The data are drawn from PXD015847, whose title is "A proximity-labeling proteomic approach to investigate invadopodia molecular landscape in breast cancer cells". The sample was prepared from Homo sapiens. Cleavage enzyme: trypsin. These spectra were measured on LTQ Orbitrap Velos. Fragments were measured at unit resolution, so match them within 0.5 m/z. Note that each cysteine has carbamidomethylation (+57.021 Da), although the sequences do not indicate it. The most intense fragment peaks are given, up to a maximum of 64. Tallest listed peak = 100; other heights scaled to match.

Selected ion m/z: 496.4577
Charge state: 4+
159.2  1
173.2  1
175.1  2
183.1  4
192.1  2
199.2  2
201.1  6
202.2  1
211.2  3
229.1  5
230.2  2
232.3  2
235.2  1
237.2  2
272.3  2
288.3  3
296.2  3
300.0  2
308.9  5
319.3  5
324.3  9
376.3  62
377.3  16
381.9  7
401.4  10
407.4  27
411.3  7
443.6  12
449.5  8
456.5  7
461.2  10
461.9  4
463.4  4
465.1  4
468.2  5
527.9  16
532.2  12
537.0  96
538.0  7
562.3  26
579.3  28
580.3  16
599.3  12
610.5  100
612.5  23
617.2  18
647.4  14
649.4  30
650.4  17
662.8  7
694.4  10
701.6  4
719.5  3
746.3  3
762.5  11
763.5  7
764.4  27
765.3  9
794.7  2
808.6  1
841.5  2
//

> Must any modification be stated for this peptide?
The answer is yes: oxidation on M1.

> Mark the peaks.
159.2 (imm W) | 272.3 (y2) | 401.4 (y3) | 407.4 (y10^3) | 463.4 (b3) | 610.5 (y10^2) | 649.4 (b4) | 662.8 (b10^2) | 764.4 (b5) | 765.3 (b5+i)

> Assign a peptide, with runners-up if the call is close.
M(ox)EWWDKSEESEEEPR (very high)

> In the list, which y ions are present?
y2, y3 and y10.

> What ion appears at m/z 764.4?
m/z 764.4: b5, the first 5 residues (MEWWD), charge 1+.

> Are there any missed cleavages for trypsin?
It contains 1, located after K6.

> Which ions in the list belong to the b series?
b3, b4, b5 and b10.